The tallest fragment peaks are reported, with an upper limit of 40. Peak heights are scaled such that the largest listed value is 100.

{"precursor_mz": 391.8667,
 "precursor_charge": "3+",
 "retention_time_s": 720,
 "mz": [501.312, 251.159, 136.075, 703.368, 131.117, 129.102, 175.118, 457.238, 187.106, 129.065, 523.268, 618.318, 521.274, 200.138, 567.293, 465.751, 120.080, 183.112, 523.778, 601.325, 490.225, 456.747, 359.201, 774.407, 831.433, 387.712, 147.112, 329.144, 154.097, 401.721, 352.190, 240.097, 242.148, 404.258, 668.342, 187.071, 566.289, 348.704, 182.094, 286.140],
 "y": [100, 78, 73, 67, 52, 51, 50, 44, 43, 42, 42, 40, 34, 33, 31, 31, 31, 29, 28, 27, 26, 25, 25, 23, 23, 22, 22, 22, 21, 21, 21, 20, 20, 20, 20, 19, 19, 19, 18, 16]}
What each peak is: {"b(2)": 129.07, "y(1)": 175.12, "int ADV": 286.14, "int DVN": 329.14, "y(6)++": 359.20, "y(8)-H2O++": 456.75, "y(8)-NH3++": 457.24, "y(8)++": 465.75, "y(4)": 490.23, "y(9)++": 523.27, "y(5)": 618.32, "y(7)": 831.43}
ID: GADVNVKDAER
Match probability: 99%
Modifications: none | Share of listed intensity explained: 29% | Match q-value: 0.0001 | Protein match: ANK_REP_REGION domain-containing protein (CELE_F22G12.4, O45398) | Position in protein: 282-292 | Protein's organism: Caenorhabditis elegans | Observed mass: 1172.578 Da

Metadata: The analysed material came from Caenorhabditis elegans. Sample conditions: material: embryos; treatment: heat stress (26 °C); extract: GFP-Trap immunoprecipitation. Enzyme used for proteolysis: trypsin. MS/MS on Orbitrap Exploris 480, fragmentation by HCD.